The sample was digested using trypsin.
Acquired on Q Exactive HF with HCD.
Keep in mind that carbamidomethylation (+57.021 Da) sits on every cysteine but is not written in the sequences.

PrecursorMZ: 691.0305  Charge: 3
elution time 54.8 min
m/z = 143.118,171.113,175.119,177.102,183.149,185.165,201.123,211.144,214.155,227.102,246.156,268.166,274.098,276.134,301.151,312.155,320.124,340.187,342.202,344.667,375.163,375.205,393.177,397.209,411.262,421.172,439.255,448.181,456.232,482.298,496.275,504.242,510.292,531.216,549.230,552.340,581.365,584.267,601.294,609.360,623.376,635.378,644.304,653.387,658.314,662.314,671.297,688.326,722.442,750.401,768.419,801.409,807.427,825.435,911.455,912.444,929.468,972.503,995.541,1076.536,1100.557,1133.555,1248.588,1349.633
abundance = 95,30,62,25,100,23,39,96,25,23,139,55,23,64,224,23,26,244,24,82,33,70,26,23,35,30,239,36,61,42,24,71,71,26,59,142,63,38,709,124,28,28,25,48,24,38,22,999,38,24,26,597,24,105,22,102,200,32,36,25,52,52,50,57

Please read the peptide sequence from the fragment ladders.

Precursor neutral mass is 2070.070 Da (m/z 691.0305, charge state 3+).

Beginning at water plus a proton (19.018), read the y ions from the C-terminus:
y1 175.119: +156.101 = R
y2 246.156: +71.037 = A
y4 504.242: +258.086 = tentatively E + E
y5 601.294: +97.052 = P
y6 688.326: +87.032 = S
y7 801.409: +113.083 = L/I
y8 929.468: +128.059 = Q
y9 1076.536: +147.068 = F
y10 1133.555: +57.019 = G
y11 1248.588: +115.033 = tentatively D
y12 1349.633: +101.045 = T
Subtract the last y ion from the whole peptide (MH+): 721.44 = a gap, left open

b series | from N-terminus | start H+ (1.007):
b2 171.113: +170.106 = a gap that may be A + V, or G + L/I (this step gives no order)
b3 268.166: +97.053 = P
b5 510.292: +242.126 = a gap that may be E + L/I, or K + N (this step gives no order)
b6 609.360: +99.068 = V
b7 722.442: +113.082 = L/I
b(n) 995.541: +273.099 = a gap that may be C(+57.02) + L/I, or S + W (this step gives no order)

So far the sequence reads [170.106]P[242.126]VLT[115.033]GFQLSP[258.086]AR, with masses in place of the unread parts. Mass does not tell L from I, so L stands for either.

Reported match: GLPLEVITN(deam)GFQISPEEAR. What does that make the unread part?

Gap 170.106 -> GL (170.106)
Gap 242.126 -> LE (242.127)
Gap 115.033 -> N(deam) (115.027)
Gap 258.086 -> EE (258.085)
The peptide's calculated mass is 2070.063 Da.

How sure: 99%
Marked peaks:
688.326  y6
601.294  y5
801.409  y7
340.187  int PLE
439.255  int PLEV
301.151  y5(2+)
929.468  y8
552.340  int PLEVI
246.156  y2
609.360  b6
912.444  y8-17
183.149  int LP-28
211.144  int LP
143.118  a2
344.667  y6(2+)
504.242  y4
510.292  b5
276.134  int FQ
581.365  a6
175.119  y1
456.232  y8-18(2+)
1349.633  y12
268.166  b3
1133.555  y10
1248.588  y11
653.387  int PLEVIT
482.298  a5
201.123  int IS
584.267  y5-17
722.442  b7
448.181  int N(deam)GFQ
995.541  b10
421.172  int TN(deam)GF
171.113  b2
320.124  int N(deam)GF
1076.536  y9
342.202  int LEV
227.102  int PE
671.297  y6-17
911.455  y8-18